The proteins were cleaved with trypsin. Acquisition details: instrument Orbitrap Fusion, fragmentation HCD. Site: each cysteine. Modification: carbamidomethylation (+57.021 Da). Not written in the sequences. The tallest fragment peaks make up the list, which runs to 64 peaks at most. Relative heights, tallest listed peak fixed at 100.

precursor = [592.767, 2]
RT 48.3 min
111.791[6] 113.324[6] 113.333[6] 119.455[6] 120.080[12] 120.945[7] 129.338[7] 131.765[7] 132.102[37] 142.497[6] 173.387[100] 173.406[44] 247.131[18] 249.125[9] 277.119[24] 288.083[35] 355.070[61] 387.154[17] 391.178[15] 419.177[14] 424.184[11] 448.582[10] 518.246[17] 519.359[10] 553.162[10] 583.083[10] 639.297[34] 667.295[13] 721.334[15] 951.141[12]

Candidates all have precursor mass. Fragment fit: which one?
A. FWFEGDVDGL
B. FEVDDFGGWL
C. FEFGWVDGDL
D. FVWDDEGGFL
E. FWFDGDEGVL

C, which is FEFGWVDGDL. Matched b and y ion counts: 3 for A, 2 for B, 7 for C, 1 for D and 1 for E.

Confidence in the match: 99%
Ion assignments: 120.080 = imm. F | 132.102 = y1+ | 247.131 = y2+ | 249.125 = a2+ | 277.119 = b2+ | 288.083 = internal-DGD | 387.154 = internal-VDGD | 391.178 = internal-FGW | 419.177 = y4+ | 424.184 = b3+ | 518.246 = y5+ | 639.297 = a5+ | 667.295 = b5+